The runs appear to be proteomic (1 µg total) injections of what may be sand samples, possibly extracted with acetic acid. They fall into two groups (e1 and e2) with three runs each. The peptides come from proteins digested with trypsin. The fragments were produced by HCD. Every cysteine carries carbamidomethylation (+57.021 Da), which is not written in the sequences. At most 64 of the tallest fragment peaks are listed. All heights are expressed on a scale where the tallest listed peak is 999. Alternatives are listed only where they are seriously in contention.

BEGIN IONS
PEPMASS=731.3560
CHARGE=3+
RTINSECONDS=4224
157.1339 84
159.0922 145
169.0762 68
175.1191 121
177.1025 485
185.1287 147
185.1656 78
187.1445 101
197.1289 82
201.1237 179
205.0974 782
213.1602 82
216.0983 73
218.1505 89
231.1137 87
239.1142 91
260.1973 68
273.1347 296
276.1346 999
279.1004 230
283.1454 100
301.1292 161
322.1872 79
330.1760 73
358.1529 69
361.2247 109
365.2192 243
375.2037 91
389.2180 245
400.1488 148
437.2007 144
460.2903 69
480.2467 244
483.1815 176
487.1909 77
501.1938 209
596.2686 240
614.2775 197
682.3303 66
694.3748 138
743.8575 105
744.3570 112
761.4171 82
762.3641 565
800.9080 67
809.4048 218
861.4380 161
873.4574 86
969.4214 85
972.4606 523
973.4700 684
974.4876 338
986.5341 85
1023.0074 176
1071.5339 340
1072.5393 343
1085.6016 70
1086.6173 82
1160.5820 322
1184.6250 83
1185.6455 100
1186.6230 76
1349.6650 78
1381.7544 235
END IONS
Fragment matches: 279.1004 = y2+, 400.1488 = b3+, 483.1815 = b4-H2O+, 501.1938 = b4+, 596.2686 = b5-H2O+, 614.2775 = b5+, 743.8575 = b13++, 744.3570 = b13++ M+1, 969.4214 = b8+, 1023.0074 = b18++, 1349.6650 = b12+
Top candidate: MMHTIPEEPVLAHIVSQME, very likely
Modified residues: none | Molecular formula: C95H154N24O29S3 | Monoisotopic mass: 2191.0476 Da | Precursor mass error: -0.6 ppm | Explained intensity: 14% | Bonds covered: 8 of 18 | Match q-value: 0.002